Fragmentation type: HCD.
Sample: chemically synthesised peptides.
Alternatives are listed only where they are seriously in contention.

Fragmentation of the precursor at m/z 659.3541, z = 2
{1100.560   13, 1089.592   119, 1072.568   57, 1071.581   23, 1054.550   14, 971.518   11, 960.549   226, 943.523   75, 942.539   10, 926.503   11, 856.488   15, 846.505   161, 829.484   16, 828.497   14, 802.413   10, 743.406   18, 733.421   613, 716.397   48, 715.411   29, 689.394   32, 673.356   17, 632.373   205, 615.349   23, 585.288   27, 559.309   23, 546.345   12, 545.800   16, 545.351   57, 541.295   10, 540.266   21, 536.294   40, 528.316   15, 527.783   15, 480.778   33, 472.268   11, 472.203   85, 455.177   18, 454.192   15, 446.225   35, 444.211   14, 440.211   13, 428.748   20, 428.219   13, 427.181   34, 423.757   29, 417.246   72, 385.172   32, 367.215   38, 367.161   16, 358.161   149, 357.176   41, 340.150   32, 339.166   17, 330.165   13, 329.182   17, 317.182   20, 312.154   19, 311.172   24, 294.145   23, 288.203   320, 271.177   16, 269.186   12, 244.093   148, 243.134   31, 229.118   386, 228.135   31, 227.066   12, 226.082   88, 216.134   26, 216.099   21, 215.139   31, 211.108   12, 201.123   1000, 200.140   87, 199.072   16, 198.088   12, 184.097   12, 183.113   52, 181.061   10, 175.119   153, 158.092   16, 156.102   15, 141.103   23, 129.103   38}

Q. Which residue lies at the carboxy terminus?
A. That is arginine (R).

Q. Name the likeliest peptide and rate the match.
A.
  DLENITSKEIR - 99%

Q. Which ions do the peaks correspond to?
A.
158.092 y1-NH3
175.119 y1
200.140 int NI-CO
201.123 a2
211.108 b2-H2O
215.139 int IT
216.099 int EN-CO
216.134 int SK
226.082 int EN-H2O
228.135 int NI
229.118 b2
243.134 int LE
244.093 int EN
271.177 y2-NH3
288.203 y2
311.172 int NIT-H2O
317.182 int TSK
329.182 int NIT
330.165 a3
339.166 int LEN-H2O
340.150 b3-H2O
357.176 int LEN
358.161 b3
367.215 y6++
417.246 y3
423.757 y7++
444.211 a4
446.225 int TSKE
454.192 b4-H2O
455.177 b4-NH3
472.203 b4
472.268 y8-NH3++
480.778 y8++
528.316 y4-NH3
536.294 y9-H2O++
585.288 b5
615.349 y5-NH3
632.373 y5
715.411 y6-H2O
716.397 y6-NH3
733.421 y6
828.497 y7-H2O
829.484 y7-NH3
846.505 y7
942.539 y8-H2O
943.523 y8-NH3
960.549 y8
1071.581 y9-H2O
1072.568 y9-NH3
1089.592 y9

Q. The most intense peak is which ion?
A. m/z 201.123 = a2; the first 2 residues (DL), charge 1+, minus CO.

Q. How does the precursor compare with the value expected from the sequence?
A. The calculated m/z comes out at 659.3541, for an error of 0.0 ppm.